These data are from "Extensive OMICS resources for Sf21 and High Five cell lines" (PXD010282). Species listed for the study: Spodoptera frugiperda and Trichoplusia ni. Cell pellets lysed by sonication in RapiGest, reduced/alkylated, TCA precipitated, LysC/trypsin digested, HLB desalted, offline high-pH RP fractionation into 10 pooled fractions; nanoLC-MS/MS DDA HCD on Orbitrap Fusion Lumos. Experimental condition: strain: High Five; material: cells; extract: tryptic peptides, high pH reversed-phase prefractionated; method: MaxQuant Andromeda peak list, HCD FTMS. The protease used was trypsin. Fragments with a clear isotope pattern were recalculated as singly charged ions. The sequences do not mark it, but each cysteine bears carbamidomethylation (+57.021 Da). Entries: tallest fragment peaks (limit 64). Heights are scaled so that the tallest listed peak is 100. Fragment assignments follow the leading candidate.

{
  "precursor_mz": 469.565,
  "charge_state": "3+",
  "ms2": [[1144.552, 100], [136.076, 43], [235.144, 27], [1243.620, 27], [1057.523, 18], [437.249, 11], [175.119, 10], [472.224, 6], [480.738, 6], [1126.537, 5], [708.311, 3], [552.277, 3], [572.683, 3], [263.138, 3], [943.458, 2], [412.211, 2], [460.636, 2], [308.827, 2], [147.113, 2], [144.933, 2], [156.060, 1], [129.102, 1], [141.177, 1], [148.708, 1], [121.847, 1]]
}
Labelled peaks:
- 1144.552: y9
- 136.076: Y immonium
- 235.144: a2
- 1243.620: y10
- 1057.523: y8
- 437.249: y3
- 175.119: y1
- 472.224: y7-NH3++
- 480.738: y7++
- 1126.537: y9-H2O
- 552.277: y4
- 263.138: b2
- 412.211: y6++
What it could be:
1) YVSPHRDDYVR | 99%
Formula: C62H91N19O19; Backbone bonds with an ion: 8 of 10